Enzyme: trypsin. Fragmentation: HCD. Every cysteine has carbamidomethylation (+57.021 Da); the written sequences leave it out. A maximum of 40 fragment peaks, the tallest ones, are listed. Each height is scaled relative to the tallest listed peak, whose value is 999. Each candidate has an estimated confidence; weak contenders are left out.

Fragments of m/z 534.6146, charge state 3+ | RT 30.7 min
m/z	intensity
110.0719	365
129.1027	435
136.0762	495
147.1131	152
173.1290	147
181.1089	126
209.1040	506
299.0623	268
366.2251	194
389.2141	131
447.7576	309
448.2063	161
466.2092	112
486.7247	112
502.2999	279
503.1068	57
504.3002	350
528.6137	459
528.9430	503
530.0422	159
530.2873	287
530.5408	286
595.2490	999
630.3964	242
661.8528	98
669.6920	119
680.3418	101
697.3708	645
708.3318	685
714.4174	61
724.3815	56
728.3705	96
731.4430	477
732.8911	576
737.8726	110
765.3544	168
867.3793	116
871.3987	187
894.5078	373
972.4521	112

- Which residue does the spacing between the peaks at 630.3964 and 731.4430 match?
  The gap amounts to 101.0466; the matching residue is threonine (T) at residue mass 101.0477.

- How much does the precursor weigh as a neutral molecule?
  1600.822 Da, where the mass equals 3 times (m/z − 1.00728).

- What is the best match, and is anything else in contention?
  {"HAAEGEIYTKLNQK": 0.99}

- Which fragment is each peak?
  110.0719 imm H; 129.1027 y1-H2O; 136.0762 imm Y; 147.1131 y1; 181.1089 a2; 209.1040 b2; 366.2251 y6++; 389.2141 y3; 447.7576 y7++; 466.2092 b5; 486.7247 b9++; 502.2999 y4; 504.3002 y8++; 528.6137 parent-H2O+++; 528.9430 parent-NH3+++; 595.2490 b6; 630.3964 y5; 661.8528 y11++; 680.3418 a7; 697.3708 y12++; 708.3318 b7; 714.4174 y6-NH3; 724.3815 y13-NH3++; 728.3705 b13++; 731.4430 y6; 732.8911 y13++; 871.3987 b8; 894.5078 y7; 972.4521 b9

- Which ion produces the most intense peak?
  For m/z 595.2490, the assignment is b6: the first 6 residues (HAAEGE), charge 1+.

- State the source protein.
  Exocyst complex component 6 (EXOC6, Q8TAG9), residues 595 to 608.